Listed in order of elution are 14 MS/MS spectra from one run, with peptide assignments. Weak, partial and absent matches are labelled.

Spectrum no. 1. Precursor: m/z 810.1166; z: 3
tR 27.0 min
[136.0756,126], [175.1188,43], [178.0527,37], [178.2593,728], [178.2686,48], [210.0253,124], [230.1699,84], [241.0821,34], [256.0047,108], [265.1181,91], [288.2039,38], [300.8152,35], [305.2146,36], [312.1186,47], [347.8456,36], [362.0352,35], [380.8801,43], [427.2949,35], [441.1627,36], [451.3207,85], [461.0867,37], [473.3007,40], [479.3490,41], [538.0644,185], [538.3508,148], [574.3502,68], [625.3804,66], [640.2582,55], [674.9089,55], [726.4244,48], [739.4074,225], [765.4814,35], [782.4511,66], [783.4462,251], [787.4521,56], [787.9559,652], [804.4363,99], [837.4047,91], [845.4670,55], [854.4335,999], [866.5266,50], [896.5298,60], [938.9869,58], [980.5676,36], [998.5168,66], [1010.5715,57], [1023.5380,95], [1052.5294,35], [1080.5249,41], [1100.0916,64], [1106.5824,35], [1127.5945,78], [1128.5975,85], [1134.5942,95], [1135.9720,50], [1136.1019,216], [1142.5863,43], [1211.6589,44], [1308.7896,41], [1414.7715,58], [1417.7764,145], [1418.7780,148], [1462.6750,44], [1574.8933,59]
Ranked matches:
* [+304.2071]-RYDDPEVQK[+304.2071]DTK[+304.2071] and a sodium ion in place of a proton (+21.982 Da), position not fixed by the fragments, probability 90%
Peak labels: 854.4335 b4, 787.9559 y8++, 739.4074 b3, 136.0756 immonium Y, 804.4363 precursor-NH3+++, 1023.5380 int PEVQK[+304.2071]D[+21.9819], 837.4047 b4-NH3, 451.3207 y1, 1574.8933 y8, 938.9869 b10++, 674.9089 y6++, 845.4670 y9++, 1080.5249 b6, 305.2146 cleaved tag, 1052.5294 a6

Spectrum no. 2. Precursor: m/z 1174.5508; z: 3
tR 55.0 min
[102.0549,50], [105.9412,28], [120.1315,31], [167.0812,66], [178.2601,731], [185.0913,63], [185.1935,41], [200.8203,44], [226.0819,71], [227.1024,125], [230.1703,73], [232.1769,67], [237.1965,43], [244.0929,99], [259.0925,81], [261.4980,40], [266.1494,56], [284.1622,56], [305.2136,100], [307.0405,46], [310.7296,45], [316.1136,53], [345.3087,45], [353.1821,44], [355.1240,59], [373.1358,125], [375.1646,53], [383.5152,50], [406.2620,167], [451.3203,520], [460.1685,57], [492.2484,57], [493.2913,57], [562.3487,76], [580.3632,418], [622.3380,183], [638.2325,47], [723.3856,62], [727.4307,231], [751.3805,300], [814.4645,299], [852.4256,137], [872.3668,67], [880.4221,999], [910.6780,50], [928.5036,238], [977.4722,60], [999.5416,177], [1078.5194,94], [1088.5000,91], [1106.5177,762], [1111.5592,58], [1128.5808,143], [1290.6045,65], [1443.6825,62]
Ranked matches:
* [+304.2071]-TSEEEPEPSVSENEEVDAEEANSFQ[+0.9840]K[+304.2071] as its M+2 isotope, probability 90%
Peak labels: 880.4221 b5, 1106.5177 b7, 451.3203 y1, 580.3632 y2, 751.3805 b4, 814.4645 y4, 928.5036 y5, 727.4307 y3, 622.3380 b3, 999.5416 y6, 406.2620 b1, 1128.5808 y7, 852.4256 a5, 373.1358 int ENE, 227.1024 int EP, 305.2136 cleaved tag, 244.0929 int EN, 1078.5194 a7, 1088.5000 b7-H2O, 259.0925 int EE, 562.3487 y2-H2O, 226.0819 int EN-H2O, 167.0812 int PS-H2O, 1290.6045 b9, 185.0913 int PS, 1443.6825 y10, 723.3856 a4, 977.4722 b6, 355.1240 int ENE-H2O, 1111.5592 y7-NH3, 493.2913 b2, 460.1685 int SENE, 266.1494 int PSV-H2O, 284.1622 int PSV, 316.1136 int DAE, 102.0549 immonium E

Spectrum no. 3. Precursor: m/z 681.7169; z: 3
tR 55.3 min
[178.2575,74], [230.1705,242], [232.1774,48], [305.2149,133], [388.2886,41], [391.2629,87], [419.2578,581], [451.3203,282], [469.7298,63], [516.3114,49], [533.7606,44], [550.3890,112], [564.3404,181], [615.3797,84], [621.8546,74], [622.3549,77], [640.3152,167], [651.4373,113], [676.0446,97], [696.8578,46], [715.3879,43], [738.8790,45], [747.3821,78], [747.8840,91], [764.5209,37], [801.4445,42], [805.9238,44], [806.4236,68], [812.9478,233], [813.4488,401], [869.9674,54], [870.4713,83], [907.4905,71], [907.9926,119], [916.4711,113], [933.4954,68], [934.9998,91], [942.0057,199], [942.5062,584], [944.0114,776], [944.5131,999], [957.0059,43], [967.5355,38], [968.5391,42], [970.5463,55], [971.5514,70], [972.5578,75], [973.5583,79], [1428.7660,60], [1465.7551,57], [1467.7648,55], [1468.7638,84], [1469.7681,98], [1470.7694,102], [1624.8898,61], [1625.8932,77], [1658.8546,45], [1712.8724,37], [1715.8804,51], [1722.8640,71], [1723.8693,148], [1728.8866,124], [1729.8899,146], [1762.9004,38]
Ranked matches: unknown

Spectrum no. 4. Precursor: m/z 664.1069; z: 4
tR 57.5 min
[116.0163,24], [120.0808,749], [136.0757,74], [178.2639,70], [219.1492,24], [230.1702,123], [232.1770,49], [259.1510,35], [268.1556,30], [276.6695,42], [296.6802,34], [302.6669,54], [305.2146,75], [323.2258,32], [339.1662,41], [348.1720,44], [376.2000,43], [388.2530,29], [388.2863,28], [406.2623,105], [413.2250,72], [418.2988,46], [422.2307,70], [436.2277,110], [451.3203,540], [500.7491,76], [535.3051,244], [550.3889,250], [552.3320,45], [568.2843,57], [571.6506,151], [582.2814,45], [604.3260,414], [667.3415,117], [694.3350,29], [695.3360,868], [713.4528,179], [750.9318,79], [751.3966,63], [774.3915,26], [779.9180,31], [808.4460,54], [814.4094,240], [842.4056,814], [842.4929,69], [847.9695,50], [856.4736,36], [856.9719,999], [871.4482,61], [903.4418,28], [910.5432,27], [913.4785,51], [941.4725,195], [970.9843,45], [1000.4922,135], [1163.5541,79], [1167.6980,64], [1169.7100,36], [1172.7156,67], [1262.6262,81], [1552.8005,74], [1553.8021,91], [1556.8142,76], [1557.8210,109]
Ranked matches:
* [+304.2071]-TEC[+57.0215]FVPDD[-18.0106]K[+304.2071]EEYVK[+304.2071], probability 55%
* [+304.2071]-TEC[+57.0215]FVPDDK[+304.2071]E[-18.0106]EYVK[+304.2071], probability 30%
* [+304.2071]-TEC[+57.0215]FVPD[-18.0106]DK[+304.2071]EEYVK[+304.2071], probability 5%
Too few site-determining ions to place the modification firmly.
Peak labels (top candidate): 856.9719 y9++, 695.3360 b3, 842.4056 b4, 120.0808 immonium F, 451.3203 y1, 550.3889 y2, 535.3051 b2, 814.4094 a4, 941.4725 b5, 713.4528 y3, 571.6506 y9+++, 1000.4922 int PDD[-18.0106]K[+304.2071]EE, 667.3415 a3, 406.2623 b1, 750.9318 y7++, 305.2146 cleaved tag, 136.0757 immonium Y, 842.4929 y4, 871.4482 int PDD[-18.0106]K[+304.2071]E, 808.4460 y8++, 913.4785 a5, 847.9695 y9-H2O++, 970.9843 b11++, 774.3915 int DD[-18.0106]K[+304.2071]E

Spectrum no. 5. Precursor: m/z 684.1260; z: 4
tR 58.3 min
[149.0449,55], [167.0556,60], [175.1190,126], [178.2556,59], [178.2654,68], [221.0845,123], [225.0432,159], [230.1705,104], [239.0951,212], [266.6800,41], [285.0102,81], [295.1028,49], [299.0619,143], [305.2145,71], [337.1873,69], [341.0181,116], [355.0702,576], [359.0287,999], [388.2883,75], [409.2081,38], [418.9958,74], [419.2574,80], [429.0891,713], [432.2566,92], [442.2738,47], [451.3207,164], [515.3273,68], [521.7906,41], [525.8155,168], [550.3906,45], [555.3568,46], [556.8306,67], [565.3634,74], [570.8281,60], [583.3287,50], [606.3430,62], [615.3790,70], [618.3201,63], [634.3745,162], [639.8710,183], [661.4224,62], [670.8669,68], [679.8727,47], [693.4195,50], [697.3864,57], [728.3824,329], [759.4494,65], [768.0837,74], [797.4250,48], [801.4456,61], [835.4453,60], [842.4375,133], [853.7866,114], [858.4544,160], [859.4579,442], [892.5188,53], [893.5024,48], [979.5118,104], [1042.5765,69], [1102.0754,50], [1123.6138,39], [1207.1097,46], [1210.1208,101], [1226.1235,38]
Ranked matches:
* [+304.2071]-ARPFPD[-18.0106]GLAEDIDK[+304.2071]GEVSAR, probability 85%
Peak labels: 728.3824 b11++, 639.8710 y9++, 525.8155 y7++, 842.4375 b13++, 175.1190 y1, 979.5118 y16++, 432.2566 y4, 768.0837 b16+++, 305.2145 cleaved tag, 515.3273 b2-NH3, 670.8669 b10++, 759.4494 b4-NH3, 618.3201 y6, 606.3430 b9++, 661.4224 int IDK[+304.2071], 570.8281 b8++, 697.3864 y10++, 583.3287 y8++, 797.4250 y12++, 679.8727 precursor-NH3++++, 266.6800 b2++, 1123.6138 b8-NH3

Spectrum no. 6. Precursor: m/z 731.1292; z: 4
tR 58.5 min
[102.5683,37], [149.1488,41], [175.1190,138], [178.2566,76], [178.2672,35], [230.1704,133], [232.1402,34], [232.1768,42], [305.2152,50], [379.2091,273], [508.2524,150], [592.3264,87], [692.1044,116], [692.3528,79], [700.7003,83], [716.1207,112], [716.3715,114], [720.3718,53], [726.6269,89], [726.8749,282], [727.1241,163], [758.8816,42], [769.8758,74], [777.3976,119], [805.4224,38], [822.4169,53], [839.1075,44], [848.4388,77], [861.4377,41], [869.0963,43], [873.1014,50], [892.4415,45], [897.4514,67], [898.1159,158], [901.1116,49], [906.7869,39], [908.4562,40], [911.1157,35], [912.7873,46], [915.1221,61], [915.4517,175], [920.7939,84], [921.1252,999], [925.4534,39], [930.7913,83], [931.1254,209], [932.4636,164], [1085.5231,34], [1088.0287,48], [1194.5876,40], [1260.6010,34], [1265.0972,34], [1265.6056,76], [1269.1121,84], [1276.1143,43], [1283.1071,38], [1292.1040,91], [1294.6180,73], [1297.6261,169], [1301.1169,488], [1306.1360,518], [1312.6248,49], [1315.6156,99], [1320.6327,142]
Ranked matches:
* [+304.2071]-SAETEK[+304.2071]EMANMK[+304.2071]EEFGR + a sodium ion in place of a proton (+21.982 Da) (site open), probability 90%
Peak labels: 726.8749 precursor-NH3++++, 379.2091 y3, 727.1241 precursor-NH3++++ isotope, 508.2524 y4, 175.1190 y1, 777.3976 y14+++, 726.6269 precursor-H2O++++, 592.3264 b3, 700.7003 y12+++, 848.4388 b14+++, 897.4514 b15+++, 822.4169 b5, 305.2152 cleaved tag, 758.8816 y10++, 861.4377 b10++, 805.4224 b13+++, 232.1402 y2

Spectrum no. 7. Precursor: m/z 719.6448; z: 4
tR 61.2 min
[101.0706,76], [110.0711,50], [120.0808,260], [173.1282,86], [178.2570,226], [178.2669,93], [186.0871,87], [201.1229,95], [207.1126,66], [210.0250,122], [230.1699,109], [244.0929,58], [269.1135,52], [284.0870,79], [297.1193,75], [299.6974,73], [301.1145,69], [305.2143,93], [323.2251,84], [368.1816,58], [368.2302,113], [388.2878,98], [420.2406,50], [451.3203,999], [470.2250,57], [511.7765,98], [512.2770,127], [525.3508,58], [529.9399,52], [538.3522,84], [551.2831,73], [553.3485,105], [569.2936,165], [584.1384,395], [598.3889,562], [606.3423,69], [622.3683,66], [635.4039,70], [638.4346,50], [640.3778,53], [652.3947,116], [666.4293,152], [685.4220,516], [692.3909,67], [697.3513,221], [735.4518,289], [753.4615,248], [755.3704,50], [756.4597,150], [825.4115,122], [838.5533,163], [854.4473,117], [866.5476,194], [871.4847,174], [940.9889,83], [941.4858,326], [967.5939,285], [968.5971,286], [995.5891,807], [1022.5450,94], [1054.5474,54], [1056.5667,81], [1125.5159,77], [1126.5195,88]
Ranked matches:
* LRSPVISIEPPSSTVQQGQDASFK[+304.2071], probability 90%
Peak labels: 451.3203 y1, 995.5891 b9, 598.3889 y2, 685.4220 y3, 735.4518 b7-H2O, 968.5971 a9 isotope, 967.5939 a9, 120.0808 immonium F, 753.4615 b7, 866.5476 b8, 871.4847 y5, 569.2936 int PPSSTV, 838.5533 a8, 666.4293 b6, 756.4597 y4, 368.2302 b7-H2O++, 553.3485 b5, 201.1229 int IS, 305.2143 cleaved tag, 186.0871 int QG, 173.1282 int IS-CO, 940.9889 y15++, 1056.5667 y7, 101.0706 immonium Q, 299.6974 y2++, 301.1145 int GQD, 244.0929 int QD, 525.3508 a5, 470.2250 int PPSST, 638.4346 a6

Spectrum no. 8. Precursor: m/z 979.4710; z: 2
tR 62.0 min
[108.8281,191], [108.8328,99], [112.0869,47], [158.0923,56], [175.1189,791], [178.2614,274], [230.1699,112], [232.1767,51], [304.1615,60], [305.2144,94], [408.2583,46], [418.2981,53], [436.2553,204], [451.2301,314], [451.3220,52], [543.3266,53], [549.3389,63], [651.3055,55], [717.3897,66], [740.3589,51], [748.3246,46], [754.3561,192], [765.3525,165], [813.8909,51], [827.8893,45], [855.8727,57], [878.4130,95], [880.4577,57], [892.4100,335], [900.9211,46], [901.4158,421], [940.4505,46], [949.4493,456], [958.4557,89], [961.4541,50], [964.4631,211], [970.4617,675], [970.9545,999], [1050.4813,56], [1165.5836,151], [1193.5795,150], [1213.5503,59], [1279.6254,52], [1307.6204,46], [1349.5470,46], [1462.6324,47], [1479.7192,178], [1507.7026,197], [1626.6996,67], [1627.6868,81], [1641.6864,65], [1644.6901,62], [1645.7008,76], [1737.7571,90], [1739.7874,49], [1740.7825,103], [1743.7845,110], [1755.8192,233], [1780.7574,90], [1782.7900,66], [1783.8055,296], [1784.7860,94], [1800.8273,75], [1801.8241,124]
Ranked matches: none found

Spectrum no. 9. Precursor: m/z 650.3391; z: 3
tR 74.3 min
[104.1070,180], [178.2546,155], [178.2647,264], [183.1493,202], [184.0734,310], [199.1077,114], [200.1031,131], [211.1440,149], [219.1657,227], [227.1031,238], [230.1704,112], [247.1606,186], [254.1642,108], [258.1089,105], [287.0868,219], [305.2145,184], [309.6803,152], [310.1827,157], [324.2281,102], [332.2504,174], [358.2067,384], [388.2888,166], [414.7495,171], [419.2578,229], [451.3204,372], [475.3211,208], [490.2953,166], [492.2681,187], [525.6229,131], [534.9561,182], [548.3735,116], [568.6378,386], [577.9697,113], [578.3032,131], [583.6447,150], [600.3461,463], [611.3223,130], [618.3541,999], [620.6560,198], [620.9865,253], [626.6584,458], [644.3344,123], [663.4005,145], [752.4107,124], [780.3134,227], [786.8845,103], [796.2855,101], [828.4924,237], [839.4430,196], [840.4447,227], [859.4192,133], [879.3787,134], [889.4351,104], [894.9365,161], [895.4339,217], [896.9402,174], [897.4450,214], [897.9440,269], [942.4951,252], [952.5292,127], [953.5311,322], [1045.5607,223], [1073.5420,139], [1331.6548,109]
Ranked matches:
* [+304.2071]-NAQPLLLVGPEQEQA and a calcium ion in place of two protons (+37.947 Da), position not fixed by the fragments, probability 40%
Peak labels: 618.3541 b3, 600.3461 b3-H2O, 828.4924 b5, 419.2578 b1, 305.2145 cleaved tag, 490.2953 b2, 200.1031 y2-H2O, 644.3344 precursor-H2O+++, 1331.6548 y12, 796.2855 y7

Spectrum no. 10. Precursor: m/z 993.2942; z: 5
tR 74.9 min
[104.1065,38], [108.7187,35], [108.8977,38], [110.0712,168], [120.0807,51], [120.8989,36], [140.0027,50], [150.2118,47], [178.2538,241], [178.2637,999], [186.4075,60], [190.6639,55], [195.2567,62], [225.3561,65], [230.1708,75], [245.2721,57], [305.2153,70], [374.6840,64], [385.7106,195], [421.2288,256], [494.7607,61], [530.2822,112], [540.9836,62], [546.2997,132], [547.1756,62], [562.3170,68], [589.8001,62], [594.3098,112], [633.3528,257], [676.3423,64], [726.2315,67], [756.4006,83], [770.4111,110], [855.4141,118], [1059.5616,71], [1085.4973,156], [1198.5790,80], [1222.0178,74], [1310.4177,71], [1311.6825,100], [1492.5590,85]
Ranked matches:
* [+304.2071]-EGAAHAFAQYNM[+15.9949]DQFTPVK[+304.2071]IEGYDDQVLITEHGDLGNSR as its M+1 isotope, probability 70%
* [+304.2071]-EGAAHAFAQYNMDQFTP[+15.9949]VK[+304.2071]IEGYDDQVLITEHGDLGNSR as its M+1 isotope, probability 10%
Too few site-determining ions to place the modification firmly.
Peak labels (top candidate): 633.3528 b4, 421.2288 b6++, 385.7106 b5++, 110.0712 immonium H, 1085.4973 y10, 546.2997 y5, 855.4141 y8, 594.3098 b9++, 530.2822 b8++, 770.4111 b5, 1198.5790 y11, 1059.5616 b8, 305.2153 cleaved tag, 562.3170 b3, 494.7607 b7++, 120.0807 immonium F

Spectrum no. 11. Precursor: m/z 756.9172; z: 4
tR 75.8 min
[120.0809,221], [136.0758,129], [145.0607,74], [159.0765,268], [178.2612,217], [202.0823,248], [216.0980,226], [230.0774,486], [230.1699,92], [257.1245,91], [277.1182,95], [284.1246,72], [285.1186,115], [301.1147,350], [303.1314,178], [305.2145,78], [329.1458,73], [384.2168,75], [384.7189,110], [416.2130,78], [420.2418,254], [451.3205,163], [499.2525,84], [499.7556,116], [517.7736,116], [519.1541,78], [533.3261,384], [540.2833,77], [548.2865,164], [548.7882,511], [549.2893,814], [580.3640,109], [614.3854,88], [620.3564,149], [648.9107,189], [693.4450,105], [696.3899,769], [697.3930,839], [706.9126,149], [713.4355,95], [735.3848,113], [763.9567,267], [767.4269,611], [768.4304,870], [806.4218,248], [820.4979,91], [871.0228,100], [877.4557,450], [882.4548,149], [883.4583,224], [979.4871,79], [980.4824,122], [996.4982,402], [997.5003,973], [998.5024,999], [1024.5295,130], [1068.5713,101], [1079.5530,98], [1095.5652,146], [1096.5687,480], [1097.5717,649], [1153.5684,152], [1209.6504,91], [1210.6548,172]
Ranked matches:
* [+304.2071]-ESVN[+0.9840]AAFEMTLTEGNK[+304.2071]LEK[+304.2071], probability 98%
Peak labels: 877.4557 b6, 763.9567 y8++, 806.4218 b5, 120.0809 immonium F, 648.9107 y6++, 451.3205 y1, 1153.5684 b8, 620.3564 b3, 1024.5295 b7, 735.3848 b4, 580.3640 y2, 693.4450 y3, 871.0228 y10++, 713.4355 y7++, 820.4979 y9++, 305.2145 cleaved tag

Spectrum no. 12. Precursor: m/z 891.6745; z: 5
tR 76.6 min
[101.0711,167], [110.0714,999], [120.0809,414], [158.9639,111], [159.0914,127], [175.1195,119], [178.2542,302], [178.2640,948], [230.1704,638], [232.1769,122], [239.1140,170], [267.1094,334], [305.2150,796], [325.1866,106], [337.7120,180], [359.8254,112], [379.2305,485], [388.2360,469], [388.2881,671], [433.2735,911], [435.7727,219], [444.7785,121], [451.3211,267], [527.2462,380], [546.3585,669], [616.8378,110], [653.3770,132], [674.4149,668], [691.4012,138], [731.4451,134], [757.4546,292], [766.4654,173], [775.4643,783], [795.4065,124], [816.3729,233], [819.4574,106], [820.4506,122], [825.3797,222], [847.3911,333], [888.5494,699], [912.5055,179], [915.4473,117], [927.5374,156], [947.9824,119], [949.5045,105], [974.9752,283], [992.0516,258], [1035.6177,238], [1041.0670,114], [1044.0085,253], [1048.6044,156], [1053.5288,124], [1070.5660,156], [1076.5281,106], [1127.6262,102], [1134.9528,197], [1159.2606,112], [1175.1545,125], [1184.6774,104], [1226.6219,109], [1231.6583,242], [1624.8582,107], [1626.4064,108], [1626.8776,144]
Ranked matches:
* [+304.2071]-QLQTLFQEEK[+304.2071]ELGTLHTEETQEGSQK[+304.2071]HEEL as its M+2 isotope, probability 90%
Peak labels: 110.0714 immonium H, 433.2735 b1, 305.2150 cleaved tag, 775.4643 b4, 888.5494 b5, 546.3585 b2, 674.4149 b3, 120.0809 immonium F, 527.2462 y4, 267.1094 int HE, 757.4546 b4-H2O, 974.9752 y14++, 992.0516 b11++, 1231.6583 y8, 1035.6177 b6, 239.1140 int HT, 101.0711 immonium Q, 927.5374 b10++, 1048.6044 b12++, 1175.1545 b15-H2O++, 795.4065 y11++, 915.4473 y13-H2O++, 1226.6219 y26+++, 819.4574 int QEEK[+304.2071], 1127.6262 b14++

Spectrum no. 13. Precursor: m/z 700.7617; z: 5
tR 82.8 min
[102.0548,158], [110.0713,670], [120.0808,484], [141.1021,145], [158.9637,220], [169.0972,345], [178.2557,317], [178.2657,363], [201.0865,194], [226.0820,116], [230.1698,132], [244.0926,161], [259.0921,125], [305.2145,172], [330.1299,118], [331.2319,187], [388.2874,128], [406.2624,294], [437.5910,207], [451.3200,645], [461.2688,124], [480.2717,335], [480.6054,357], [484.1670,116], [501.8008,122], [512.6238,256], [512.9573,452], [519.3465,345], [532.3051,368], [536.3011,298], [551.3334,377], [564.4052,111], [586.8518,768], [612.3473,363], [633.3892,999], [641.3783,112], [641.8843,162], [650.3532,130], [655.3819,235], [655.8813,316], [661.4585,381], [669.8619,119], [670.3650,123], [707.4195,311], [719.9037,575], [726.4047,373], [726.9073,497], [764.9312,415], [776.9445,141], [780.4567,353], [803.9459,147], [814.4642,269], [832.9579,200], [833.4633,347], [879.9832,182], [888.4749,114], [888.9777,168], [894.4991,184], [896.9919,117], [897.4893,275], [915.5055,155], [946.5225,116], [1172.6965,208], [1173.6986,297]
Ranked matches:
* [+304.2071]-TLNFNEEGDAEEAM[+15.9949]VDNWRPAQPLK[+304.2071] as its M+1 isotope, probability 90%
Peak labels: 633.3892 b3, 451.3200 y1, 120.0808 immonium F, 764.9312 y10++, 661.4585 y3, 780.4567 b4, 519.3465 b2, 707.4195 y9++, 406.2624 b1, 814.4642 y11++, 331.2319 y3++, 894.4991 b5, 305.2145 cleaved tag, 641.8843 y8-NH3++, 244.0926 int GDA, 102.0548 immonium E, 330.1299 int AEE, 564.4052 y2

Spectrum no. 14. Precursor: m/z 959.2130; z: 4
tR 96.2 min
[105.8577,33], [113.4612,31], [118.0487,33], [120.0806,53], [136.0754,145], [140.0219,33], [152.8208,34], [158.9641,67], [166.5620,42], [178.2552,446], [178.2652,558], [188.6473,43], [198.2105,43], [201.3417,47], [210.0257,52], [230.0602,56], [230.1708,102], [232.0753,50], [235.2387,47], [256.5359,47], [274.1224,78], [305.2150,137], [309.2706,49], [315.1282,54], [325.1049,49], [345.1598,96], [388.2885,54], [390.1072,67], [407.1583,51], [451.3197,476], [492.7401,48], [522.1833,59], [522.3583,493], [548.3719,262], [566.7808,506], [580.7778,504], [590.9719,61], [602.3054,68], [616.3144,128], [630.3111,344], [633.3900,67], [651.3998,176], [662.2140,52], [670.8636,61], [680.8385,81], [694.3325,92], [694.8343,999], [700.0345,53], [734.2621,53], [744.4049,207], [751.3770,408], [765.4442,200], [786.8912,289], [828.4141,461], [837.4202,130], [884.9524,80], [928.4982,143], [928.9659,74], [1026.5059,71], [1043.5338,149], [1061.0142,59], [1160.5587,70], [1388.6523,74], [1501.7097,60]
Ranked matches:
* [+304.2071]-C[+57.0215]HQYD[-18.0106]GLVELATIC[+57.0215]ALC[+57.0215]NDSALDYNEAK[+304.2071], probability 35%
Peak labels: 694.8343 b9++, 580.7778 b7++, 522.3583 y2, 451.3197 y1, 828.4141 b12-H2O++, 751.3770 b10++, 630.3111 b8++, 786.8912 b11++, 765.4442 y4, 651.3998 y3, 1043.5338 y6, 136.0754 immonium Y, 928.4982 y5, 305.2150 cleaved tag, 837.4202 b12++, 345.1598 int IC[+57.0215]A, 884.9524 b13-H2O++, 274.1224 int IC[+57.0215], 1388.6523 b9, 1026.5059 y6-NH3, 1160.5587 b7, 602.3054 b2, 390.1072 int C[+57.0215]ND, 633.3900 y3-H2O, 522.1833 int DYNE, 315.1282 int NEA, 407.1583 int YNE, 232.0753 int C[+57.0215]A

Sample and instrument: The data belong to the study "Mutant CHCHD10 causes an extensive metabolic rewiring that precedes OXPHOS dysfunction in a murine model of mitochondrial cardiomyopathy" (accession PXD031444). Taxonomy: Mus musculus. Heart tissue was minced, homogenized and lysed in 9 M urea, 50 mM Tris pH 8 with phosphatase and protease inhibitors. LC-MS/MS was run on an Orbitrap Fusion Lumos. Protease for the digest: trypsin. Acquisition details: instrument Orbitrap Fusion Lumos, fragmentation HCD.